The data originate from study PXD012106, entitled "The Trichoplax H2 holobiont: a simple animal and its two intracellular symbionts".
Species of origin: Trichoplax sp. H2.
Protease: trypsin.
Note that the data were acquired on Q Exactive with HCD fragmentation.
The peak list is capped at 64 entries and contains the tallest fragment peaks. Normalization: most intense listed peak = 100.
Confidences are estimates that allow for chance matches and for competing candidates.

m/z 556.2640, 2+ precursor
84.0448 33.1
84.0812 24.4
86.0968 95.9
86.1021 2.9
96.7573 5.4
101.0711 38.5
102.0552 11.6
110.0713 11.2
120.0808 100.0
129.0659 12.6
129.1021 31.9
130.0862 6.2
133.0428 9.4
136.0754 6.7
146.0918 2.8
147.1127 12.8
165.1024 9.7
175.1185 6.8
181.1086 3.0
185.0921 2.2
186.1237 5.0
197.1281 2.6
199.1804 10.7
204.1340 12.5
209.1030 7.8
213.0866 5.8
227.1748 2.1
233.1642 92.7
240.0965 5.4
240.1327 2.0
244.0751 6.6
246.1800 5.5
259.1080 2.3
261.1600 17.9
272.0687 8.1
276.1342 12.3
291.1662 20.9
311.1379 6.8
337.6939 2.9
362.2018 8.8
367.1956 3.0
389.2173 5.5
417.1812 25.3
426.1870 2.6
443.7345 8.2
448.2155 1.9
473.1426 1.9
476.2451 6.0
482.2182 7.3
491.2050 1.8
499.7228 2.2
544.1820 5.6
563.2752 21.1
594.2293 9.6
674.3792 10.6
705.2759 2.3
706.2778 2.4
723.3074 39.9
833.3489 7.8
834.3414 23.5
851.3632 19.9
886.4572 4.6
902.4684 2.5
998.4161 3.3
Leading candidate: LFQC[+57.0215]SNASGK
Match probability: 99%
Other possibilities: none
Modifications: carbamidomethylation on C4; Molecular formula: C46H74N14O16S; Matched intensity: 77%; Protein match: HP domain-containing protein (TRIADDRAFT_29352, B3S5C5); Residues: 614-623; Order not shown by the fragments: none
Fragment annotation: imm Q-NH3 (84.0448); imm K-NH3 (84.0812); imm L/I (86.0968); imm Q (101.0711); imm F (120.0808); y1-H2O (129.1021); y1-NH3 (130.0862); imm C(cam) (133.0428); y1 (147.1127); y2-H2O (186.1237); y2 (204.1340); a2 (233.1642); b2 (261.1600); internal-FQ (276.1342); y3 (291.1662); y4 (362.2018); b3 (389.2173); y8-H2O 2+ (417.1812); y8 2+ (426.1870); y5 (476.2451); y9-NH3 2+ (491.2050); y9 2+ (499.7228); y6 (563.2752); y7-NH3 (706.2778); y7 (723.3074); y8-H2O (833.3489); y8-NH3 (834.3414); y8 (851.3632)